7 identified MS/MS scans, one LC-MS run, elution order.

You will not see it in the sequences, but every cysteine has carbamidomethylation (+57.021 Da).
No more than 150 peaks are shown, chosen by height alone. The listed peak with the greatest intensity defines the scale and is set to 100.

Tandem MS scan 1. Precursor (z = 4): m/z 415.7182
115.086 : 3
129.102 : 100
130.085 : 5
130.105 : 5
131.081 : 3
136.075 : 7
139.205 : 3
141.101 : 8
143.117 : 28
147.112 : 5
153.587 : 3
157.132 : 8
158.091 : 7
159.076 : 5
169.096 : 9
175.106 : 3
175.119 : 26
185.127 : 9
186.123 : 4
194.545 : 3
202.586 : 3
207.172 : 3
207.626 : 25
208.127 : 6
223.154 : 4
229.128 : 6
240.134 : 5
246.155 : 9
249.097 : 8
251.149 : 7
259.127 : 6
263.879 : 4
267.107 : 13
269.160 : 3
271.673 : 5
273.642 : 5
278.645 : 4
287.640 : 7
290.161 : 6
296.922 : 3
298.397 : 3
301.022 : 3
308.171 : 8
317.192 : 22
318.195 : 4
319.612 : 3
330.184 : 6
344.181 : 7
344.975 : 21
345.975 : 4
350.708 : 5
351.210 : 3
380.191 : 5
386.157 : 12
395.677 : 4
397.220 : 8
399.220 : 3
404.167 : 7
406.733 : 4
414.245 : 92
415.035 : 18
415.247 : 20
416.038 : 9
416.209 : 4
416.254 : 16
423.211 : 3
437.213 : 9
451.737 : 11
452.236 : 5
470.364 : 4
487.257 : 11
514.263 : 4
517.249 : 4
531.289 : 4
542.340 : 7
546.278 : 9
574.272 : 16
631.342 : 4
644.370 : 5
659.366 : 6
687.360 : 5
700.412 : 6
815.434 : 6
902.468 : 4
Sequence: GLHEHLASN(deam)GTKPAAR (confidence 0.99)
Elemental formula: C70H114N24O23 | Share of listed intensity explained: 49% | Bonds covered: 12 of 15 | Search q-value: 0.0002 | Order not fixed by the main ion series: G1-H3, G10-T11
Marked peaks: 143.117 [a2], 175.119 [y1], 207.626 [y4(2+)], 317.192 [y3], 574.272 [b5], 267.107 [HE internal], 386.157 [HEH-H2O internal], 487.257 [y10(2+)], 451.737 [y9(2+)], 437.213 [b4], 169.096 [PA internal], 246.155 [y2], 185.127 [LA internal], 546.278 [a5], 249.097 [HE-H2O internal], 157.132 [LA-CO internal], 141.101 [PA-CO internal], 397.220 [y4-NH3], 308.171 [b3], 287.640 [b5(2+)], 251.149 [LH internal], 344.181 [b6(2+)], 404.167 [HEH internal], 158.091 [y1-NH3], 542.340 [y5], 208.127 [y4(2+)+i], 229.128 [y2-NH3], 815.434 [y8], 700.412 [y7], 290.161 [b3-H2O], 687.360 [b6], 350.708 [y7(2+)], 159.076 [AS internal], 452.236 [y9(2+)+i], 380.191 [LHE internal], 240.134 [PAA internal], 271.673 [y5(2+)], 517.249 [LHEH internal], 318.195 [y3+i], 223.154 [LH-CO internal], 902.468 [y9], 131.081 [AS-CO internal], 351.210 [y7(2+)+i], 399.220 [y8-H2O(2+)], 423.211 [b8(2+)]

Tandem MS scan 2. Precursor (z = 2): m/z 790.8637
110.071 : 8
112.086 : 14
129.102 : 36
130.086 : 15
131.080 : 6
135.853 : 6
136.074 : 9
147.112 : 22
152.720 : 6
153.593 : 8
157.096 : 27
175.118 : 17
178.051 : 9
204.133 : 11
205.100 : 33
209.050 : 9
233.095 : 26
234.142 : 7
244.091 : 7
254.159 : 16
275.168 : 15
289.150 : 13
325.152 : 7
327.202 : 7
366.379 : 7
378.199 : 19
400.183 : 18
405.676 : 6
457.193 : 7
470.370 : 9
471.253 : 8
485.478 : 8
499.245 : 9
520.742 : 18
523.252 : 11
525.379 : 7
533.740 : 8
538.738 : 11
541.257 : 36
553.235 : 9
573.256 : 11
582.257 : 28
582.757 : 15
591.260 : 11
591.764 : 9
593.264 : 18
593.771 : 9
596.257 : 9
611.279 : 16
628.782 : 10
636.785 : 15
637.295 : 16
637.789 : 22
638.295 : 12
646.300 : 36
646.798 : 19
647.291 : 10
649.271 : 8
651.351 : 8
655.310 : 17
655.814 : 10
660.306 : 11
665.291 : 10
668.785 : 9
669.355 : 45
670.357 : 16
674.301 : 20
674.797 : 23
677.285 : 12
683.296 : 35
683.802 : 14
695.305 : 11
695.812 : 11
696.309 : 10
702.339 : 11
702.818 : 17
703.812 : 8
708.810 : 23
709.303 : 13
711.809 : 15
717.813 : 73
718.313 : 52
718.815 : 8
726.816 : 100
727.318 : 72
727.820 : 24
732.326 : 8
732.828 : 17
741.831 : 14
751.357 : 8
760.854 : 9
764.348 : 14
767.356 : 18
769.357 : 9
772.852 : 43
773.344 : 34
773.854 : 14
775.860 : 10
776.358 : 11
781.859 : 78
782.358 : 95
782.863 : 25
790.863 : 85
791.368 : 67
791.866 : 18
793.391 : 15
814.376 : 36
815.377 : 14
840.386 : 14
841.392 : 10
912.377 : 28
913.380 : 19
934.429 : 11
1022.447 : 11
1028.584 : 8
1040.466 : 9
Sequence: VGDQVLFDKYSGSK + a calcium ion in place of two protons (+37.947 Da) (site open) (confidence 0.90)
Marked peaks: 782.358 [p-NH3(2+)], 790.863 [p(2+)], 781.859 [p-H2O(2+)], 717.813 [b13(2+)], 791.368 [p(2+)+i], 718.313 [b13(2+)+i], 669.355 [y6], 541.257 [y5], 646.300 [y11-H2O(2+)], 129.102 [a2], 912.377 [b8], 157.096 [b2], 782.863 [p-NH3(2+)+i], 708.810 [b13-H2O(2+)], 674.797 [b12(2+)+i], 147.112 [y1], 674.301 [b12(2+)], 913.380 [b8+i], 378.199 [y4], 646.798 [y11-H2O(2+)+i], 400.183 [b4], 593.264 [b10-H2O(2+)], 520.742 [b9(2+)], 791.866 [p(2+)+2i], 732.828 [y13-NH3(2+)], 655.310 [y11(2+)], 670.357 [y6+i], 130.086 [y1-NH3], 636.785 [b11-H2O(2+)], 709.303 [b13-NH3(2+)], 523.252 [y5-H2O], 1022.447 [b9-H2O], 665.291 [b12-H2O(2+)], 655.814 [y11(2+)+i], 593.771 [b10-H2O(2+)+i], 1040.466 [b9], 136.074 [Y immonium], 499.245 [b5], 703.812 [y12-H2O(2+)], 471.253 [a5], 651.351 [y6-H2O], 718.815 [b13(2+)+2i], 732.326 [y13-H2O(2+)], 244.091 [DQ internal], 234.142 [y2]

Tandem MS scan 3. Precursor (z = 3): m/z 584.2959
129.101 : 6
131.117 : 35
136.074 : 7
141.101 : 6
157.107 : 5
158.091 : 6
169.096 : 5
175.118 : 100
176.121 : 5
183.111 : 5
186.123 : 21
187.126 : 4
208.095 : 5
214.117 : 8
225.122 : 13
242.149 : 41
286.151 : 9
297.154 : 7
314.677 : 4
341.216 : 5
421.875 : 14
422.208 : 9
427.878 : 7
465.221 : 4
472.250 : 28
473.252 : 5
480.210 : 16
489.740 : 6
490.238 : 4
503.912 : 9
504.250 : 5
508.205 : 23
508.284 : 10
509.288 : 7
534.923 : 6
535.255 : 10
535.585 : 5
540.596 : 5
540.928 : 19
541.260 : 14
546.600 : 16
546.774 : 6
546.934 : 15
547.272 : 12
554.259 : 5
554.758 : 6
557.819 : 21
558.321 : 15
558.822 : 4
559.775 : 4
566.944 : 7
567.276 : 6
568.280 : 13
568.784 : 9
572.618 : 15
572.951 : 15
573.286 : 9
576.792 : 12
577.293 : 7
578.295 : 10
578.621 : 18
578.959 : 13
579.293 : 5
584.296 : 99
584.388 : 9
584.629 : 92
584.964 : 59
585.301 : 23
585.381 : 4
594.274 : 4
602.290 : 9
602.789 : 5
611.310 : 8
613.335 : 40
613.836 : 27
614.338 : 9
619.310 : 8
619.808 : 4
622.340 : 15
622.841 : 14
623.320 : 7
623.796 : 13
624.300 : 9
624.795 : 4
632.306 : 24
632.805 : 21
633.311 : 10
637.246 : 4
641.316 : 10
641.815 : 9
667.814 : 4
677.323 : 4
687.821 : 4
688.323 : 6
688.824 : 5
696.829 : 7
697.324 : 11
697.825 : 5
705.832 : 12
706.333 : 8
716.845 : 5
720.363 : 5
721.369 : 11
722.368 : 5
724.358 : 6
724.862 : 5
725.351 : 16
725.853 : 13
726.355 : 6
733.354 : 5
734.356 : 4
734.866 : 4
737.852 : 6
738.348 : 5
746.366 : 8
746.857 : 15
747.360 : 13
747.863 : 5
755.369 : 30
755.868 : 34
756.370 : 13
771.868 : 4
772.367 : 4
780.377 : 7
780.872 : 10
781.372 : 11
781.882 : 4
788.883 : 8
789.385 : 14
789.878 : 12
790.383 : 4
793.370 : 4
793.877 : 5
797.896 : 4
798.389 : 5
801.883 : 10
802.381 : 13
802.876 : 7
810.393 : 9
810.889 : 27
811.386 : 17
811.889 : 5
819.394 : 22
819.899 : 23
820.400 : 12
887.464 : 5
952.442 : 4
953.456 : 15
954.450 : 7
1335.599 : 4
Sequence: IQVEEPIYIRPAER with a calcium ion in place of two protons (+37.947 Da); the site is not settled (confidence 0.90)
Marked peaks: 175.118 [y1], 584.296 [p(3+)], 584.629 [p(3+)+i], 584.964 [p(3+)+2i], 242.149 [b2], 613.335 [y10-H2O(2+)], 755.868 [y12(2+)+i], 755.369 [y12(2+)], 472.250 [y4], 810.889 [y13-NH3(2+)], 613.836 [y10-H2O(2+)+i], 819.899 [y13(2+)+i], 508.205 [b4], 585.301 [p(3+)+3i], 819.394 [y13(2+)], 557.819 [y9(2+)], 578.621 [p-NH3(3+)], 811.386 [y13-NH3(2+)+i], 546.600 [y13(3+)], 480.210 [a4], 558.321 [y9(2+)+i], 746.857 [y12-NH3(2+)], 546.934 [y13(3+)+i], 622.340 [y10(2+)], 789.385 [b13(2+)+i], 622.841 [y10(2+)+i], 578.959 [p-NH3(3+)+i], 756.370 [y12(2+)+2i], 747.360 [y12-NH3(2+)+i], 225.122 [b2-NH3], 820.400 [y13(2+)+2i], 705.832 [y11(2+)], 547.272 [y13(3+)+2i], 697.324 [y11-NH3(2+)], 781.372 [b13-NH3(2+)+2i], 780.872 [b13-NH3(2+)+i], 578.295 [p-H2O(3+)], 614.338 [y10-H2O(2+)+2i], 810.393 [y13-H2O(2+)], 286.151 [y2-H2O], 503.912 [y12(3+)], 788.883 [b13(2+)], 746.366 [y12-H2O(2+)], 706.333 [y11(2+)+i], 696.829 [y11-H2O(2+)], 136.074 [Y immonium], 780.377 [b13-NH3(2+)], 141.101 [PA-CO internal], 724.358 [b12(2+)], 158.091 [y1-NH3], 473.252 [y4+i], 697.825 [y11-NH3(2+)+i], 811.889 [y13-NH3(2+)+2i], 169.096 [PA internal], 747.863 [y12-NH3(2+)+2i], 724.862 [b12(2+)+i], 176.121 [y1+i], 157.107 [y1-H2O], 579.293 [p-NH3(3+)+2i], 504.250 [y12(3+)+i], 341.216 [b3], 887.464 [y7-NH3], 558.822 [y9(2+)+2i], 314.677 [y5(2+)], 637.246 [b5]

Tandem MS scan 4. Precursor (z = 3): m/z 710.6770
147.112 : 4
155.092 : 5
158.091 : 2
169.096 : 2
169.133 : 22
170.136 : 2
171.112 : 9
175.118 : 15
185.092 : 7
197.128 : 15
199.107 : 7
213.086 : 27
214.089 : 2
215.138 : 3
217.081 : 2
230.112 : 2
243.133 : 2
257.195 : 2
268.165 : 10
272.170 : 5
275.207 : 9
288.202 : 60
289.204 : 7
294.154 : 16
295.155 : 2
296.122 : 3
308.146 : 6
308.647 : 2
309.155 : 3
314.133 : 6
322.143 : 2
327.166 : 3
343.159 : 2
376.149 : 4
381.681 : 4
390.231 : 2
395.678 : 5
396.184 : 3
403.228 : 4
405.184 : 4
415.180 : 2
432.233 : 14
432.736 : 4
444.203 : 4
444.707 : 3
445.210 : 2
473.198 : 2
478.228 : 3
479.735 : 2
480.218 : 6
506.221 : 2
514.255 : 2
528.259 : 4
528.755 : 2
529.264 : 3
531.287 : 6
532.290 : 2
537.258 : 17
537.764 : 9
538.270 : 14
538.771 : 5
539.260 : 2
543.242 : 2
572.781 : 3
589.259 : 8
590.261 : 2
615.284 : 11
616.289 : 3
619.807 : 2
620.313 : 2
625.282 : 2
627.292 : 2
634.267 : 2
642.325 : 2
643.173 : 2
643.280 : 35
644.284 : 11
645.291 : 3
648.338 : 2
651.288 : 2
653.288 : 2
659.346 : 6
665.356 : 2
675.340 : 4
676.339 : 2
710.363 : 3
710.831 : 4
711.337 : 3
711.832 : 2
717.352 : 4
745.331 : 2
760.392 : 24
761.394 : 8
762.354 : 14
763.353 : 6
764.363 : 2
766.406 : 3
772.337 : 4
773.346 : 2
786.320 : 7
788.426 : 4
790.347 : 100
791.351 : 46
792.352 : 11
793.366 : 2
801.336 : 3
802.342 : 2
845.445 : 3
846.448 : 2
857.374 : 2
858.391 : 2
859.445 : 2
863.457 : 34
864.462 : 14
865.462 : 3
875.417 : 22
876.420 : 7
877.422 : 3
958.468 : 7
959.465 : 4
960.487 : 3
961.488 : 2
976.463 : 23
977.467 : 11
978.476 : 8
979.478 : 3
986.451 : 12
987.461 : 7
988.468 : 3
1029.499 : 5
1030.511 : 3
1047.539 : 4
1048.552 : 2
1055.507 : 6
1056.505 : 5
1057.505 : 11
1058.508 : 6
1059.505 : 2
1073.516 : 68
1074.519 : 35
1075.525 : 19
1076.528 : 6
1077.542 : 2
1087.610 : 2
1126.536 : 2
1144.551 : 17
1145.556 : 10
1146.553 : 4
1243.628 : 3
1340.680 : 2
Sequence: HK(fo)EGYFPVAPTDTQQDIR (confidence 0.85)
Elemental formula: C94H140N26O31 | Share of listed intensity explained: 72% | Bonds covered: 15 of 17 | Order not fixed by the main ion series: H1-K2, E3-G4
Marked peaks: 790.347 [b6], 1073.516 [y9], 288.202 [y2], 791.351 [b6+i], 643.280 [b5], 1074.519 [y9+i], 760.392 [y6], 976.463 [y8], 169.133 [PV-CO internal], 875.417 [y7], 1075.525 [y9+2i], 537.258 [y9(2+)], 1144.551 [y10], 294.154 [b2], 197.128 [PV internal], 175.118 [y1], 762.354 [a6], 977.467 [y8+i], 615.284 [a5], 792.352 [b6+2i], 1057.505 [b9], 644.284 [b5+i], 268.165 [PVA internal], 1145.556 [y10+i], 537.764 [y9(2+)+i], 171.112 [VA internal], 978.476 [y8+2i], 761.394 [y6+i], 876.420 [y7+i], 199.107 [PT internal], 289.204 [y2+i], 1076.528 [y9+3i], 314.133 [PTD internal], 531.287 [y4], 1055.507 [y9-H2O], 763.353 [a6+i], 1058.508 [b9+i], 480.218 [b4], 659.346 [y5], 395.678 [b6(2+)], 1056.505 [y9-H2O+i], 772.337 [b6-H2O], 444.203 [b7(2+)], 1146.553 [y10+2i], 405.184 [b3-H2O], 403.228 [y3], 528.259 [y9-H2O(2+)], 296.122 [PTD-H2O internal], 572.781 [y10(2+)], 616.289 [a5+i], 444.707 [b7(2+)+i], 979.478 [y8+3i], 645.291 [b5+2i], 877.422 [y7+2i], 1243.628 [y11], 169.096 [AP internal], 322.143 [b5(2+)], 858.391 [y7-NH3], 230.112 [TQ internal], 1126.536 [y10-H2O], 543.242 [PTDTQ internal], 1340.680 [y12], 170.136 [PV-CO internal+i], 532.290 [y4+i], 343.159 [K(fo)EG internal], 415.180 [PTDT internal], 1059.505 [b9+2i], 506.221 [K(fo)EGY internal], 217.081 [TD internal], 773.346 [b6-H2O+i], 295.155 [b2+i], 445.210 [b7(2+)+2i], 158.091 [y1-NH3], 479.735 [y8-H2O(2+)], 514.255 [y4-NH3], 764.363 [a6+2i], 473.198 [DTQQ internal]

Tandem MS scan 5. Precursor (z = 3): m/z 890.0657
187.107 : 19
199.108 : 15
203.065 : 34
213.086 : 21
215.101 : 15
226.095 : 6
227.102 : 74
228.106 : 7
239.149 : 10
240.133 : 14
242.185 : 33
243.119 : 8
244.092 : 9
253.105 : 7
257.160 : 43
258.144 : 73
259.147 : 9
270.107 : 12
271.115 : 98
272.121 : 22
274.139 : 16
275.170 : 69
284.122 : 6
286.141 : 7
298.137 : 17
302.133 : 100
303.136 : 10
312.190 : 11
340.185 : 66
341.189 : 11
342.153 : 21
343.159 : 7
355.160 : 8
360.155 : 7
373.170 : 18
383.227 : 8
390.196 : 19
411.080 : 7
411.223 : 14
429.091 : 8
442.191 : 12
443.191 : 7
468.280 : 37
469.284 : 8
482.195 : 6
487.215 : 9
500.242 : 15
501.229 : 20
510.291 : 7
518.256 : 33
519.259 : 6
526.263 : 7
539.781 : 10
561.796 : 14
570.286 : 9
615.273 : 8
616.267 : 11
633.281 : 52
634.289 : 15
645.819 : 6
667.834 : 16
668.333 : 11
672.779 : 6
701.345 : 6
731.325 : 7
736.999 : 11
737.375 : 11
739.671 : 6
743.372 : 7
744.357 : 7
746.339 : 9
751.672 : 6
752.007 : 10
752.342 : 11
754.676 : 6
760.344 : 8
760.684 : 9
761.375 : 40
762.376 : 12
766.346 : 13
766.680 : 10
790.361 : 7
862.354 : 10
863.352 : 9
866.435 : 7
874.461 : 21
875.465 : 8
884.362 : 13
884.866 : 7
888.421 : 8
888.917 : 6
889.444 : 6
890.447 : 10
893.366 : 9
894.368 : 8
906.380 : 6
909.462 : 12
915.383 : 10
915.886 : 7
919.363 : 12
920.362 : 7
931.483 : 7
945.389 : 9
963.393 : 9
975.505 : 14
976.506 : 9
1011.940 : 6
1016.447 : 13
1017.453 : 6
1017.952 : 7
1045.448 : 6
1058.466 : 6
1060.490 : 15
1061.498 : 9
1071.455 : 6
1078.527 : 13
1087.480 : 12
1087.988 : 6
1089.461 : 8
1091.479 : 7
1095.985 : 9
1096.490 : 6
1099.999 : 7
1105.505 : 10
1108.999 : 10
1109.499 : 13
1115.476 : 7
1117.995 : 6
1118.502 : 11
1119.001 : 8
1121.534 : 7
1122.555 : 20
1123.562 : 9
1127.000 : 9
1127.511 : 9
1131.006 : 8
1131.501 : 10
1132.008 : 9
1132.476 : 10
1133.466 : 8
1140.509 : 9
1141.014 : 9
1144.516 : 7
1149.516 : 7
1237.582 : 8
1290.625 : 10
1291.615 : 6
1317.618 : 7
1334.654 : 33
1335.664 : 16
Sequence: SDVAPEIKPGDTAPDFTLKDQDQK + an iron(III) ion in place of three protons (+52.911 Da) (site open) (confidence 0.90)
Marked peaks: 302.133 [b3], 258.144 [y2-NH3], 275.170 [y2], 633.281 [y5], 257.160 [y2-H2O], 761.375 [y6], 203.065 [b2], 518.256 [y4], 1334.654 [y11], 242.185 [IK internal], 874.461 [y7], 213.086 [PD internal], 501.229 [y4-NH3], 390.196 [y3], 187.107 [DV-CO internal], 373.170 [b4], 667.834 [y11(2+)], 274.139 [a3], 1335.664 [y11+i], 500.242 [y4-H2O], 634.289 [y5+i], 215.101 [DV internal], 561.796 [y9(2+)], 975.505 [y8], 270.107 [PGD internal], 762.376 [y6+i], 442.191 [PGDTA internal], 668.333 [y11(2+)+i], 303.136 [b3+i], 1131.501 [b21-H2O(2+)+i], 244.092 [DQ internal], 487.215 [KDQD internal], 976.506 [y8+i], 1132.008 [b21-H2O(2+)+2i], 259.147 [y2-NH3+i], 615.273 [y5-H2O], 888.421 [y16(2+)], 1131.006 [b21-H2O(2+)], 875.465 [y7+i], 355.160 [b4-H2O], 1091.479 [y19-NH3(2+)], 1099.999 [y19(2+)], 360.155 [PDF internal], 744.357 [y6-NH3], 743.372 [y6-H2O], 443.191 [PGDTA internal+i], 1317.618 [y11-NH3], 286.141 [DVA internal], 284.122 [b3-H2O], 519.259 [y4+i], 888.917 [y16(2+)+i]

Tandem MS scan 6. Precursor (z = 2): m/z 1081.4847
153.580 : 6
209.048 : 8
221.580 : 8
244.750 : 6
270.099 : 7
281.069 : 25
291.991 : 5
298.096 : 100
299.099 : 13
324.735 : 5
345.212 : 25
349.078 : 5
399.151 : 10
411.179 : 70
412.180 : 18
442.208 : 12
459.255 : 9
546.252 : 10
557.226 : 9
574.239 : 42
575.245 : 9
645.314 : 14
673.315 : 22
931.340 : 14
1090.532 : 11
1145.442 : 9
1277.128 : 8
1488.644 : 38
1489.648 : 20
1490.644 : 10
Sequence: CHLYVPDADASQMDVNPTK selected as M+1 (confidence 0.90)
Elemental formula: C91H141N25O32S2 | Share of listed intensity explained: 78% | Bonds covered: 8 of 18 | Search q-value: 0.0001 | Order not fixed by the main ion series: C1-H2, P6-D9, A10-M13, D14-V15, P17-K19
Marked peaks: 298.096 [b2], 411.179 [b3], 574.239 [b4], 1488.644 [b13], 345.212 [y3], 673.315 [b5], 1489.648 [b13+i], 412.180 [b3+i], 645.314 [a5], 299.099 [b2+i], 1090.532 [y10], 399.151 [PDAD internal], 1490.644 [b13+2i], 546.252 [a4], 575.245 [b4+i], 459.255 [y4], 270.099 [a2]

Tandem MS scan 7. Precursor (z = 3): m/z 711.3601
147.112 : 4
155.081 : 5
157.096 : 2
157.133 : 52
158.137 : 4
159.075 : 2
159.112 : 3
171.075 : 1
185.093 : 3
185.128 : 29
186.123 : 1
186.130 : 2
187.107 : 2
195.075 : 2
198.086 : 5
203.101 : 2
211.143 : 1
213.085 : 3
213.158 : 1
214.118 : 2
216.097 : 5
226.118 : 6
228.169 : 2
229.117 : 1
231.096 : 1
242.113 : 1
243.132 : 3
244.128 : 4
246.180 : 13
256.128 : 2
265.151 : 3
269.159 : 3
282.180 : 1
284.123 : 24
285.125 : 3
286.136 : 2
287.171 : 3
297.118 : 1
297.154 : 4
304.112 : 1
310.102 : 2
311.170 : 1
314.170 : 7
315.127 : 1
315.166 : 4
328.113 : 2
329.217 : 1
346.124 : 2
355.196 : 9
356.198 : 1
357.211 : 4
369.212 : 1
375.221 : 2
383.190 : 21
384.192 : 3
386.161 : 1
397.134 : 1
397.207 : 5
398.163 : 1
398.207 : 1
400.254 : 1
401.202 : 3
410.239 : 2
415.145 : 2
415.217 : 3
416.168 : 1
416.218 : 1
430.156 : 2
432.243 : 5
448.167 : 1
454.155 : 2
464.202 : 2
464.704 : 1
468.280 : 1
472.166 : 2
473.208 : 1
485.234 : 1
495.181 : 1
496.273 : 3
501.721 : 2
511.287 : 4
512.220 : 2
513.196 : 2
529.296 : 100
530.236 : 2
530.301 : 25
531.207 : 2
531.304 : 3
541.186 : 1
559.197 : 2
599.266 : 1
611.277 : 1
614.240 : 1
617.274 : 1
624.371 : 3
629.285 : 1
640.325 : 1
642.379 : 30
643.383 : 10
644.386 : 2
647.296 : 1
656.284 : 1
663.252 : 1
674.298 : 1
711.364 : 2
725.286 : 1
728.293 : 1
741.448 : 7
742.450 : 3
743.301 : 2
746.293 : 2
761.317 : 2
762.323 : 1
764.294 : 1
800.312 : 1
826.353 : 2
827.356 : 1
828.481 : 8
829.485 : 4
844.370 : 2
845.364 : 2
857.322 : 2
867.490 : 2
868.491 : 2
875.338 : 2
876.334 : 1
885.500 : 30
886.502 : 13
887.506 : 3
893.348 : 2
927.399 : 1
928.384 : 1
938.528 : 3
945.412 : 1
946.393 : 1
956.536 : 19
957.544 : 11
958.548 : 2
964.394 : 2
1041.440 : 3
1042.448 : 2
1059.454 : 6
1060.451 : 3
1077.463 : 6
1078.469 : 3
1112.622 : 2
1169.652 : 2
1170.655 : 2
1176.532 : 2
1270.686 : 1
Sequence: AIETN(deam)SGSTTGGVAGSVLPGEVK (confidence 0.98)
Elemental formula: C89H150N24O36 | Share of listed intensity explained: 82% | Bonds covered: 19 of 22 | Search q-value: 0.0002 | Order not fixed by the main ion series: A1-I2, N5-S6, S8-T9
Marked peaks: 529.296 [y5], 157.133 [a2], 642.379 [y6], 885.500 [y9], 185.128 [b2], 530.301 [y5+i], 284.123 [PGE internal], 383.190 [PGEV internal], 956.536 [y10], 886.502 [y9+i], 246.180 [y2], 957.544 [y10+i], 643.383 [y6+i], 828.481 [y8], 741.448 [y7], 314.170 [b3], 226.118 [GSV-H2O internal], 1077.463 [b12], 1059.454 [b12-H2O], 216.097 [TGG internal], 432.243 [y4], 397.207 [b4-H2O], 198.086 [TGG-H2O internal], 155.081 [PG internal], 511.287 [y5-H2O], 147.112 [y1], 357.211 [y3-H2O], 315.166 [TGGV internal], 158.137 [a2+i], 244.128 [GSV internal], 829.485 [y8+i], 384.192 [PGEV internal+i], 531.304 [y5+2i], 624.371 [y6-H2O], 415.217 [b4], 1078.469 [b12+i], 742.450 [y7+i], 285.125 [PGE internal+i], 887.506 [y9+2i], 213.085 [ET-H2O internal], 938.528 [y10-H2O], 159.112 [SV-CO internal], 243.132 [IE internal], 1060.451 [b12-H2O+i], 265.151 [y5(2+)], 185.093 [TT-H2O internal], 958.548 [y10+2i], 644.386 [y6+2i], 187.107 [SV internal], 214.118 [GGV internal], 328.113 [ETN(deam)-H2O internal], 346.124 [ETN(deam) internal], 1170.655 [y13+i], 1169.652 [y13], 844.370 [b9-H2O], 375.221 [y3], 867.490 [y9-H2O], 159.075 [TG internal], 1112.622 [y12], 157.096 [GV internal], 868.491 [y9-H2O+i], 186.130 [b2+i], 228.169 [y2-H2O], 1176.532 [b13], 286.136 [GEV internal], 203.101 [TT internal], 229.117 [EV internal], 213.158 [VL internal], 231.096 [ET internal], 946.393 [b10-NH3], 304.112 [TN(deam)S internal], 945.412 [b10-H2O], 656.284 [b7-H2O], 398.207 [b4-H2O+i], 599.266 [b6-H2O], 416.218 [b4+i], 211.143 [LP internal], 1270.686 [y14], 617.274 [b6], 674.298 [b7]

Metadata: Source species: Nitrospira moscoviensis. Experimental condition: run type: fraction series; strain: M-1; genome: NZ_CP011801.1; material: cells; medium: NOB mineral salts medium with nitrite; setting: membrane bioreactor, steady state; extract: soluble protein fraction, high pH reversed-phase fractionated; fraction: high pH fraction 3. Digestion protease: trypsin. The mass spectrometer was Q Exactive.